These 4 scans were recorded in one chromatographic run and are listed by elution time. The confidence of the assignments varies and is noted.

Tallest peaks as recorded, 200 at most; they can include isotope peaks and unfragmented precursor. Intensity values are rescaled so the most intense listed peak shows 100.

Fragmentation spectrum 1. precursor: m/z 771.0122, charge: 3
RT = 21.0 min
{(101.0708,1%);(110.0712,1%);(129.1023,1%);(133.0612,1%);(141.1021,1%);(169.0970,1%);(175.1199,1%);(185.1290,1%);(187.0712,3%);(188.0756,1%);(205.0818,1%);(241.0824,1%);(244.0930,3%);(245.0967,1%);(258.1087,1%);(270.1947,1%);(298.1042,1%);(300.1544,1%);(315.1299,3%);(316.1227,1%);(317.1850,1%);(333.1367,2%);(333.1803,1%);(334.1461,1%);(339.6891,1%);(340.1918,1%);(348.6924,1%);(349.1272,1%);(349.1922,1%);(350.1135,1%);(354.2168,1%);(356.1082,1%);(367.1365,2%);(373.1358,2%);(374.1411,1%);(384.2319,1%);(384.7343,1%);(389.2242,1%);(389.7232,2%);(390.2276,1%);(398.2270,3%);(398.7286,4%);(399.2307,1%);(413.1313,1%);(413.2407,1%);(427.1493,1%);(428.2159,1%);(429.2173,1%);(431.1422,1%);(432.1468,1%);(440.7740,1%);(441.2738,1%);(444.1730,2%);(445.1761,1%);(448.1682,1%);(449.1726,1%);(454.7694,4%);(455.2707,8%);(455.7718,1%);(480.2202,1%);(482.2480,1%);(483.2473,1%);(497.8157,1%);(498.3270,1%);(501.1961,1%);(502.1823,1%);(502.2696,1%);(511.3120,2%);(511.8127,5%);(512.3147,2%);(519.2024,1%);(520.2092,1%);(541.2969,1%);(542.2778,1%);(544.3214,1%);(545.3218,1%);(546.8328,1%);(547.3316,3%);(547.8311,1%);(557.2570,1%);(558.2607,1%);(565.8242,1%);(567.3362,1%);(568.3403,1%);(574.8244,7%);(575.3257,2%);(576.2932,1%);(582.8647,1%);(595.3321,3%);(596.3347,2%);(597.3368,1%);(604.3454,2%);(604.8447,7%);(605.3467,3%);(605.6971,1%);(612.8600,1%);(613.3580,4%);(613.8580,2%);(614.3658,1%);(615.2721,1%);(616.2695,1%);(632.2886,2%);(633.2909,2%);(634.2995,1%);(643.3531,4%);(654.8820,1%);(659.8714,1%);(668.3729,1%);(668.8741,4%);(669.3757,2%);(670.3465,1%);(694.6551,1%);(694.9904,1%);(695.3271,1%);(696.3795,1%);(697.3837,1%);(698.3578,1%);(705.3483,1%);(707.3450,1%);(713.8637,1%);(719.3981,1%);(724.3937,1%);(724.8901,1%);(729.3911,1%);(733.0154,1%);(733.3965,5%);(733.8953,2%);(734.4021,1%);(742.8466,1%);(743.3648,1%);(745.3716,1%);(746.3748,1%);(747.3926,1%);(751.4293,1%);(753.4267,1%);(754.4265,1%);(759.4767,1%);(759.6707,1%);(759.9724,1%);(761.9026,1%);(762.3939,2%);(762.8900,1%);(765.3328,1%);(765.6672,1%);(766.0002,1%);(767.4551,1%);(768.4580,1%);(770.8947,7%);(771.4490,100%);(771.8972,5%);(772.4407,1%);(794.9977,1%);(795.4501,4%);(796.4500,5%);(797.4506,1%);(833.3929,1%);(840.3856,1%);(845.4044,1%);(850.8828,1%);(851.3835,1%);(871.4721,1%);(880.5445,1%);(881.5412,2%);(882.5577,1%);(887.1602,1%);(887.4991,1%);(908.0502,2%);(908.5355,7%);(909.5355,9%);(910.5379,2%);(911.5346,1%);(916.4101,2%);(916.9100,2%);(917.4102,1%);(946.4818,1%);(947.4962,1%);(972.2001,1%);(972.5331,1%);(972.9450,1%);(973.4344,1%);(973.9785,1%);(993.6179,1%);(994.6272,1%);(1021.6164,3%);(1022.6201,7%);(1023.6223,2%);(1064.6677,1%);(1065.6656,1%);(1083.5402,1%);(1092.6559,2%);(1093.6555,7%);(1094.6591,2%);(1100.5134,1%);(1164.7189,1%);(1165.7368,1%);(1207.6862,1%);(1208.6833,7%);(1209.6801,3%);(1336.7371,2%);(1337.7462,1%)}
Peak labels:
- 175.1199: y1+
- 576.2932: y4+
- 705.3483: y5+
- 833.3929: y6+
- 946.4818: y7+
- 1083.5402: y8+
- 542.2778: y8++
- 742.8466: y12++
- 850.8828: y14++
- 916.4101: y15++
- 972.9450: y16++
- 694.6551: y17+++
- 367.1365: b3+
- 480.2202: b4+
- 349.1272: b3-H2O+
- 350.1135: b3-NH3+
- 765.3328: prec-NH3+++
- 101.0708: imm. Q
- 110.0712: imm. H
- 694.9904: y17+++ M+1
- 695.3271: y17+++ M+2
- 765.6672: prec-NH3+++ M+1
- 766.0002: prec-NH3+++ M+2
- 851.3835: y14++ M+1
- 916.9100: y15++ M+1
- 917.4102: y15++ M+2
Sequences that fit:
* DNHLMTDGNTEHLQEC(pam)INR: 35%

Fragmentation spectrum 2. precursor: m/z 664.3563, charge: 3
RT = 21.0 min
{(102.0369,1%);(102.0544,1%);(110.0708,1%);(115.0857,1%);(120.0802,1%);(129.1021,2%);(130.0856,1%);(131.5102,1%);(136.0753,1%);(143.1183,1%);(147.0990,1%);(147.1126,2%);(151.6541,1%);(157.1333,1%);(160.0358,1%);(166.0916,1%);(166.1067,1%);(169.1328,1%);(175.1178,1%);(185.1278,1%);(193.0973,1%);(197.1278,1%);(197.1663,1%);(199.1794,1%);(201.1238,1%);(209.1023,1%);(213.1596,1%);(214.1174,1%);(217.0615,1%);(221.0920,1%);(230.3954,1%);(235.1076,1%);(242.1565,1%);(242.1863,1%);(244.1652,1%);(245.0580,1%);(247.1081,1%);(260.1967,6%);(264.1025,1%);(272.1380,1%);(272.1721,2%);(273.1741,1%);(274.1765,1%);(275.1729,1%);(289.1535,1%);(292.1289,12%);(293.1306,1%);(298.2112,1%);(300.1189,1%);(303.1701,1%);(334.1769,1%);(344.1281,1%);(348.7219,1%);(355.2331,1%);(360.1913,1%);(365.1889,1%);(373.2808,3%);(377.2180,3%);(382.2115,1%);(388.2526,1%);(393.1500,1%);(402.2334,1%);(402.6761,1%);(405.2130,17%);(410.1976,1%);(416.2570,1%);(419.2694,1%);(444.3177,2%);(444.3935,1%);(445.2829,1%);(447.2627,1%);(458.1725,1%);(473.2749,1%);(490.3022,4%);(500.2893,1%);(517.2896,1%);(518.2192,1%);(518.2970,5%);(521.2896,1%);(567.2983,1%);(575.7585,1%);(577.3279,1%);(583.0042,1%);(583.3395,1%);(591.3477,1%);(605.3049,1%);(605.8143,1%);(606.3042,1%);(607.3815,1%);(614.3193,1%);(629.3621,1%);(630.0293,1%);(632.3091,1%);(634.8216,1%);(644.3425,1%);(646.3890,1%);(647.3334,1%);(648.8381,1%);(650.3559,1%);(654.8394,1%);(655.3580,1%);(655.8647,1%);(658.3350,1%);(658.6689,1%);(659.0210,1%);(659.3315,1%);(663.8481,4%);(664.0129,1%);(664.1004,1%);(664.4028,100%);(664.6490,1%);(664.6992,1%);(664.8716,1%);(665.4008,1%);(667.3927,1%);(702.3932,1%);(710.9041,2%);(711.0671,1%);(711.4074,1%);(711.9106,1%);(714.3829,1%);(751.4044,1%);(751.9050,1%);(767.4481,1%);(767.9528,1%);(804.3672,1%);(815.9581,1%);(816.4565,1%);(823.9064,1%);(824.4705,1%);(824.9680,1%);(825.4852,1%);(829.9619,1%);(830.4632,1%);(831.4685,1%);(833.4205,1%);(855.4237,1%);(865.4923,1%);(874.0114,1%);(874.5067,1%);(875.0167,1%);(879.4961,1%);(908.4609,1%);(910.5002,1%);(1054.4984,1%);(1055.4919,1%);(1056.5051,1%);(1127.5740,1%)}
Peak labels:
- 147.1126: y1+
- 275.1729: y3+
- 388.2526: y4+
- 517.2896: y5+
- 830.4632: y8+
- 667.3927: y12++
- 710.9041: y13++
- 767.4481: y14++
- 824.4705: y15++
- 874.0114: y16++
- 583.0042: y16+++
- 245.0580: b2+
- 344.1281: b3+
- 458.1725: b4+
- 129.1021: y1-H2O+
- 130.0856: y1-NH3+
- 201.1238: y2-NH3+
- 702.3932: y13-NH3++
- 815.9581: y15-NH3++
- 865.4923: y16-NH3++
- 102.0369: a1+
- 217.0615: a2+
- 658.6689: prec-NH3+++
- 102.0544: imm. E
- 110.0708: imm. H
- 583.3395: y16+++ M+1
- 711.4074: y13++ M+1
- 711.9106: y13++ M+2
- 767.9528: y14++ M+1
- 816.4565: y15-NH3++ M+1
- 824.9680: y15++ M+1
- 831.4685: y8+ M+1
- 874.5067: y16++ M+1
Sequences that fit:
* (+26)-CDVNISLRPHGQKELGAK: 35%

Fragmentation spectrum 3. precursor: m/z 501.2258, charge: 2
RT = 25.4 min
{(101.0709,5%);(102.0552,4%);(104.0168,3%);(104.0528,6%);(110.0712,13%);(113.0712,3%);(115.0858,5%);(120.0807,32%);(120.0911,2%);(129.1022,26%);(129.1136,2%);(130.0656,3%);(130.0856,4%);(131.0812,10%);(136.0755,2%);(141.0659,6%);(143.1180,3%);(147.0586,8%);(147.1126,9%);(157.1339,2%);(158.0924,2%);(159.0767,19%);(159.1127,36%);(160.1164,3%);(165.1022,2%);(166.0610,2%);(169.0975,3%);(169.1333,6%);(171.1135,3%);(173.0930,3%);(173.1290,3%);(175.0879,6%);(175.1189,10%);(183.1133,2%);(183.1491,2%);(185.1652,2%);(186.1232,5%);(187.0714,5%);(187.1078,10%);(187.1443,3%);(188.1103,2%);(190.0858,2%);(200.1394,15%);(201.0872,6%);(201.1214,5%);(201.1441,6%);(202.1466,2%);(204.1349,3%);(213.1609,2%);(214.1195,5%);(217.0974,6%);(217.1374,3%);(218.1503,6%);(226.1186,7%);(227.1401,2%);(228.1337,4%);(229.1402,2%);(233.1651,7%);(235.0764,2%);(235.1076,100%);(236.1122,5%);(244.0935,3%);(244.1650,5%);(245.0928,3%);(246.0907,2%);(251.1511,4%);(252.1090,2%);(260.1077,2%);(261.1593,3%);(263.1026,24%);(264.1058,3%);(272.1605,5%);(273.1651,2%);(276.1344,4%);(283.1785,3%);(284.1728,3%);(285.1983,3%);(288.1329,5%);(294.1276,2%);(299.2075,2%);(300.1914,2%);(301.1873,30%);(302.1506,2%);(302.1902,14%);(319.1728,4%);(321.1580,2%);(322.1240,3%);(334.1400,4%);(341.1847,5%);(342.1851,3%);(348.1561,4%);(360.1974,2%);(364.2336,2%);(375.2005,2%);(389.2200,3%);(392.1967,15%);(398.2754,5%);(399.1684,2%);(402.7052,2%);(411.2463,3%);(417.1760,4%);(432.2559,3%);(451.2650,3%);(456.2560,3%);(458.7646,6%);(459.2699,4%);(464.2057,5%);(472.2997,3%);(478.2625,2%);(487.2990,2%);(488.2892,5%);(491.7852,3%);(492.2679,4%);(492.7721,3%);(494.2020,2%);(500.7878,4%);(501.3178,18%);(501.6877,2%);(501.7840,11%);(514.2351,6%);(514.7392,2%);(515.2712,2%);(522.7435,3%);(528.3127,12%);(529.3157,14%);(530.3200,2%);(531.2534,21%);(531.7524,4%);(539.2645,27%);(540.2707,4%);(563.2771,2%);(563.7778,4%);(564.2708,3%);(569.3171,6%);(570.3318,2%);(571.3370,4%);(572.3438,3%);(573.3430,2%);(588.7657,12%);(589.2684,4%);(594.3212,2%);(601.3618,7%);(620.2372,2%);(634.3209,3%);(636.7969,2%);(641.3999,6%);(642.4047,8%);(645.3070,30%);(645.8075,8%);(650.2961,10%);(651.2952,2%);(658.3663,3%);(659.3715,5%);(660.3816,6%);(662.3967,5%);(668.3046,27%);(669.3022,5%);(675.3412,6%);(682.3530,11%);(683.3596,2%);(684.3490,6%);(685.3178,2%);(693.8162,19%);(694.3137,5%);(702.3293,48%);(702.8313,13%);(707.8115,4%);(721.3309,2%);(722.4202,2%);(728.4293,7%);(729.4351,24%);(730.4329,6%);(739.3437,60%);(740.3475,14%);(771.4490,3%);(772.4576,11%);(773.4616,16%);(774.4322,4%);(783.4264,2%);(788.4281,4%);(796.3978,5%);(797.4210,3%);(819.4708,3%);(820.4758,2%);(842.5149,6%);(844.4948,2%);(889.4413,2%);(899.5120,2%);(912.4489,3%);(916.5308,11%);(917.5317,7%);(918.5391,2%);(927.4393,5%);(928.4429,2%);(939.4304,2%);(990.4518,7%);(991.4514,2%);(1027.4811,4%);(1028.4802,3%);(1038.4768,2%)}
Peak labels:
- 147.1126: y1+
- 218.1503: y2+
- 392.1967: y3+
- 539.2645: y4+
- 668.3046: y5+
- 739.3437: y6+
- 263.1026: b2+
- 334.1400: b3+
- 129.1022: y1-H2O+
- 130.0856: y1-NH3+
- 200.1394: y2-H2O+
- 201.1214: y2-NH3+
- 650.2961: y5-H2O+
- 721.3309: y6-H2O+
- 245.0928: b2-H2O+
- 235.1076: a2+
- 348.1561: int. FAE
- 102.0552: imm. E
- 120.0807: imm. F
- 236.1122: a2+ M+1
- 264.1058: b2+ M+1
- 540.2707: y4+ M+1
- 651.2952: y5-H2O+ M+1
- 669.3022: y5+ M+1
- 740.3475: y6+ M+1
Sequences that fit:
* DFAEFC(pam)AK: 90%
Precursor mass error: +4.6 ppm
Order not fixed by the main ion series: D1-F2

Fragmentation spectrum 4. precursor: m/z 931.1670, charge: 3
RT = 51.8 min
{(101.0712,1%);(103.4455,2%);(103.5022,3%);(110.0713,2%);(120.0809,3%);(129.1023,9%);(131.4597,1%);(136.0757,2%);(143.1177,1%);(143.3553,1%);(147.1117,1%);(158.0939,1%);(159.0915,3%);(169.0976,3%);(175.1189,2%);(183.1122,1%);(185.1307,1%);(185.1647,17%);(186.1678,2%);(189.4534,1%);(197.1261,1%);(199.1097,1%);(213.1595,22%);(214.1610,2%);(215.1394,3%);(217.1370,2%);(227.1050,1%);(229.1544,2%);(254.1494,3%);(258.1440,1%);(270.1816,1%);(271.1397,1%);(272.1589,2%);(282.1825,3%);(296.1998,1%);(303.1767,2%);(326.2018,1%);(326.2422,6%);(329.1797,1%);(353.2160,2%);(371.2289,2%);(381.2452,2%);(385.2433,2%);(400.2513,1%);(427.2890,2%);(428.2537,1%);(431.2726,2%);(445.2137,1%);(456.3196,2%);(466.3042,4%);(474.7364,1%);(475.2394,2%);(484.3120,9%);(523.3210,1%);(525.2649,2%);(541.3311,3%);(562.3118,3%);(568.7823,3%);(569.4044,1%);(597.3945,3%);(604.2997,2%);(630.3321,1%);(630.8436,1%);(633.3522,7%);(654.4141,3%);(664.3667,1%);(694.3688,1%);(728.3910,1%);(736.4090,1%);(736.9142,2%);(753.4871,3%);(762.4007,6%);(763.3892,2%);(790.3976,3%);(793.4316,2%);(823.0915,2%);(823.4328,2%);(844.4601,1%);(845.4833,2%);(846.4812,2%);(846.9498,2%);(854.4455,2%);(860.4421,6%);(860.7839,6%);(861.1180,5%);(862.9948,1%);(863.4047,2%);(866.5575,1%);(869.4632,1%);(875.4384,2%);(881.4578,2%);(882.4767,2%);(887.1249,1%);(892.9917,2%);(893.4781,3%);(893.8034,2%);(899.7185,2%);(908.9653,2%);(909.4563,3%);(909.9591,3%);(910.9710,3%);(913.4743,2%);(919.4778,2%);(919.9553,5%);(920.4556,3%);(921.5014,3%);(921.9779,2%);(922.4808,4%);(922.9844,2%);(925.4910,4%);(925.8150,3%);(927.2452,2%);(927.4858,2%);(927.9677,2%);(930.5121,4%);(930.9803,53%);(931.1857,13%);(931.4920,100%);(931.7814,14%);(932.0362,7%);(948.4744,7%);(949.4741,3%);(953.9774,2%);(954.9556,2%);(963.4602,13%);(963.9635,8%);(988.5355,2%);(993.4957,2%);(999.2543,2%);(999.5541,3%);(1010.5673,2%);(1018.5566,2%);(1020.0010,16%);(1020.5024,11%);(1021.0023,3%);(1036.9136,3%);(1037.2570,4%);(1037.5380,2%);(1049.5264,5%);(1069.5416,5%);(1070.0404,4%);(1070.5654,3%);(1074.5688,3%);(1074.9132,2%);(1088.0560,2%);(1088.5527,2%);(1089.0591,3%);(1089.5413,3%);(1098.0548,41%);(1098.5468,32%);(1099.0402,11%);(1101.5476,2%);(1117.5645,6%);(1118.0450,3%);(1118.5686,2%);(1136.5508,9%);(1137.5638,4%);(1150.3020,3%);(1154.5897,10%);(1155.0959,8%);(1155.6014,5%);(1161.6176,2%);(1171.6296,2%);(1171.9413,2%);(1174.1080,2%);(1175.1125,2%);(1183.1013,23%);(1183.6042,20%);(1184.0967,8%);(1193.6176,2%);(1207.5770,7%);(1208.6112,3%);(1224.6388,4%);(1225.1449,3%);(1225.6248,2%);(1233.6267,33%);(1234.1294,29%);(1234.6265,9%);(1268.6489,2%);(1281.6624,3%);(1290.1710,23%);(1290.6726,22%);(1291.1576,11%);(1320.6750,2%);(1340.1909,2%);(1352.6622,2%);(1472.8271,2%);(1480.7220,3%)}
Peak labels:
- 175.1189: y1+
- 303.1767: y3+
- 431.2726: y4+
- 562.3118: y5+
- 633.3522: y6+
- 762.4007: y7+
- 948.4744: y8+
- 474.7364: y8++
- 1049.5264: y9+
- 525.2649: y9++
- 1136.5508: y10+
- 568.7823: y10++
- 1207.5770: y11+
- 604.2997: y11++
- 1320.6750: y12+
- 919.9553: y17++
- 963.4602: y18++
- 1020.0010: y19++
- 1069.5416: y20++
- 1098.0548: y21++
- 1154.5897: y22++
- 1183.1013: y23++
- 1233.6267: y24++
- 1290.1710: y25++
- 860.4421: y25+++
- 213.1595: b2+
- 326.2422: b3+
- 427.2890: b4+
- 484.3120: b5+
- 597.3945: b6+
- 654.4141: b7+
- 753.4871: b8+
- 866.5575: b9+
- 158.0939: y1-NH3+
- 954.9556: y18-NH3++
- 1089.5413: y21-NH3++
- 1174.1080: y23-H2O++
- 1224.6388: y24-H2O++
- 1281.6624: y25-NH3++
- 466.3042: b5-H2O+
- 185.1647: a2+
- 456.3196: a5+
- 569.4044: a6+
- 925.4910: prec-NH3+++
- 215.1394: int. IT
- 254.1494: int. ITG-H2O
- 270.1816: int. IGV
- 272.1589: int. ITG
- 329.1797: int. TGIG
- 371.2289: int. VITG
- 385.2433: int. ITGI
- 159.0915: imm. W
- 186.1678: a2+ M+1
- 214.1610: b2+ M+1
- 475.2394: y8++ M+1
- 860.7839: y25+++ M+1
- 861.1180: y25+++ M+2
- 920.4556: y17++ M+1
- 949.4741: y8+ M+1
- 963.9635: y18++ M+1
- 1020.5024: y19++ M+1
- 1021.0023: y19++ M+2
- 1070.0404: y20++ M+1
- 1098.5468: y21++ M+1
- 1099.0402: y21++ M+2
- 1137.5638: y10+ M+1
- 1155.0959: y22++ M+1
- 1155.6014: y22++ M+2
- 1183.6042: y23++ M+1
- 1184.0967: y23++ M+2
- 1225.1449: y24-H2O++ M+1
- 1234.1294: y24++ M+1
- 1234.6265: y24++ M+2
- 1290.6726: y25++ M+1
Sequences that fit:
* IVITGIGVISPLGNDLASTWEAMKAGR and a sodium ion in place of a proton (+21.982 Da), position not fixed by the fragments: 90%

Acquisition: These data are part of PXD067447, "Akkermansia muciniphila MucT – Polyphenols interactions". Organism of origin: Akkermansia muciniphila ATCC BAA-835. The sample: strain: MucT (ATCC BAA-835); material: cells; medium: basal medium; treatment: vehicle control; time: 12 h. Protein digestion was performed with trypsin. Spectra were acquired by HCD fragmentation; the instrument was Orbitrap Exploris 480.